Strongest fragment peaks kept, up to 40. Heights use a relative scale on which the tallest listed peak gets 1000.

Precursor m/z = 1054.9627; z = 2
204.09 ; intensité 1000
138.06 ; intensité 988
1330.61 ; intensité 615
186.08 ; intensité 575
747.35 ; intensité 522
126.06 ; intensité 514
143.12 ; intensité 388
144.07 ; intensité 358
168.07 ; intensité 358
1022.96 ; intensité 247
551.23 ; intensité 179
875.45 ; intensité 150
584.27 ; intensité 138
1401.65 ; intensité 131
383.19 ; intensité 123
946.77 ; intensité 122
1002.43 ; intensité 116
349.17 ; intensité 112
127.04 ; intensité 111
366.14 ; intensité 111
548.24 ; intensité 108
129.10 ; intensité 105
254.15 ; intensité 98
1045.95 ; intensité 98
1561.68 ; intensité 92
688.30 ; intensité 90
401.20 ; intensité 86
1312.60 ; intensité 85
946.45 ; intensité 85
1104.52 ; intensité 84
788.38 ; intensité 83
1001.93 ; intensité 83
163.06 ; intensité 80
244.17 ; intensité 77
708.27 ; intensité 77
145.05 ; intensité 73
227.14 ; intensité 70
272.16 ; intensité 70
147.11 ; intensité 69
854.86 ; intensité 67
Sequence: [Carbamidomethyl]-LTEM[Oxidation]C[Carbamidomethyl]APENDKPVSDSDK
Certainty: fair, 70%
Measured neutral mass: 2107.911 Da
Explained peaks: 1330.61 = y12+; 747.35 = y7+; 143.12 = a1+; 1022.96 = p-CH4SO++; 551.23 = y5+; 875.45 = y8+; 584.27 = int PENDK; 1401.65 = y13+; 383.19 = b3-H2O+; 349.17 = y3+; 548.24 = b4+; 129.10 = y1-H2O+; 254.15 = b2-H2O+; 1045.95 = p-H2O++; 1561.68 = y14+; 401.20 = b3+; 1312.60 = y12-H2O+; 1104.52 = y10+; 244.17 = a2+; 708.27 = b5+; 272.16 = b2+; 147.11 = y1+; 854.86 = y15++

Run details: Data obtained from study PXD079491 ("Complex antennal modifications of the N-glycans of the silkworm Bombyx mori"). The sample was obtained from Bombyx mori. Experimental condition: extract: HILIC glycopeptide enrichment, trypsin in-solution digest. The proteins underwent trypsin digestion. Spectra from Q Exactive HF, fragmentation method HCD.